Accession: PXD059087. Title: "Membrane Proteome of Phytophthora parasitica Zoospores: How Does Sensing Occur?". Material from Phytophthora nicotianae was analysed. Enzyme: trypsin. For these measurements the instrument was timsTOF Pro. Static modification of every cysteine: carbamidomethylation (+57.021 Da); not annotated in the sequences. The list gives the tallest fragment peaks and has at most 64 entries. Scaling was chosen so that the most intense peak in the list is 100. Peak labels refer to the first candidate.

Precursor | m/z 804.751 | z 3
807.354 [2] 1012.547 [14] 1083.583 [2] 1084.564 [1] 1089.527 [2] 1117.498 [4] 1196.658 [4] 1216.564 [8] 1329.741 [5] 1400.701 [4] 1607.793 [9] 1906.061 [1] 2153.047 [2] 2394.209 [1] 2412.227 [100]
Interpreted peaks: y9 = 1012.547; y10 = 1083.583; y11 = 1196.658; b10 = 1117.498; b11 = 1216.564; b13 = 1400.701; b20 = 2153.047; parent = 2412.227
Call: YVDEHYGGPVVLAPSADRPEIK - 60%
Observed mass: 2411.231 Da